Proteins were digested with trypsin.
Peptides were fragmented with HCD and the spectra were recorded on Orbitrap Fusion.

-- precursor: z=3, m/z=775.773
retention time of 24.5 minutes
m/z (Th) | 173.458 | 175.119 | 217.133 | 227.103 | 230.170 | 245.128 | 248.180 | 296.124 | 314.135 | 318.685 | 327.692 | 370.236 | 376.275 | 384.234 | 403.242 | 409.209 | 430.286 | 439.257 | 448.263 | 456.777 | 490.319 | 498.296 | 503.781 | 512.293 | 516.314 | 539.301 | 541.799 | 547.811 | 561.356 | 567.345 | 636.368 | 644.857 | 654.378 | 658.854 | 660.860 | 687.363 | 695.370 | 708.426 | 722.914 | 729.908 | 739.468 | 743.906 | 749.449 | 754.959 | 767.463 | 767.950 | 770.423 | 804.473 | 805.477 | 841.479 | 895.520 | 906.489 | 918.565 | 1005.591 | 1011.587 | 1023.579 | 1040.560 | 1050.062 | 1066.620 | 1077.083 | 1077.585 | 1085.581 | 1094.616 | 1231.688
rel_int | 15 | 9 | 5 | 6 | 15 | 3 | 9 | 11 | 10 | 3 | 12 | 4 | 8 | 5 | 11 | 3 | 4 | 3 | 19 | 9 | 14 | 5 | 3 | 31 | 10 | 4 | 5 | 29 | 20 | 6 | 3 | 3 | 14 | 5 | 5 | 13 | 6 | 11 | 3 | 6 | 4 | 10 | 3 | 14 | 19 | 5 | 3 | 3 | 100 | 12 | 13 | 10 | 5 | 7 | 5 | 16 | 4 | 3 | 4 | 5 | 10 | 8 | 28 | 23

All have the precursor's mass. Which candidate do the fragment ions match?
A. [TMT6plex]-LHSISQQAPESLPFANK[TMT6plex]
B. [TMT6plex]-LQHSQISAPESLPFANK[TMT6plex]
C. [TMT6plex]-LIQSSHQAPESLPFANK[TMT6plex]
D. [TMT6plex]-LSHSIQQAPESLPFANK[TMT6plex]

Final answer: D, [TMT6plex]-LSHSIQQAPESLPFANK[TMT6plex]. b and y ions matched: 19 for A, 15 for B, 16 for C and 22 for D.

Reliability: high
Annotation: {"int(PF-CO)": 217.133, "int(PE)": 227.103, "cleaved tag": 230.170, "int(PF)": 245.128, "int(PES-H2O)": 296.124, "int(PES)": 314.135, "b4-H2O++": 318.685, "b4++": 327.692, "y1": 376.275, "b5++": 384.234, "y5++": 403.242, "b2": 430.286, "b6-H2O++": 439.257, "b6++": 448.263, "y2": 490.319, "b7-NH3++": 503.781, "b7++": 512.293, "b8-NH3++": 539.301, "b8++": 547.811, "y3": 561.356, "b3": 567.345, "b4-H2O": 636.368, "b4": 654.378, "b10++": 660.860, "b11-H2O++": 695.370, "y4": 708.426, "a5": 739.468, "b5-H2O": 749.449, "b5": 767.463, "y5": 805.477, "b6": 895.520, "y6": 918.565, "y7": 1005.591, "b7": 1023.579, "a8": 1066.620, "b8-NH3": 1077.585, "b8": 1094.616, "y9": 1231.688}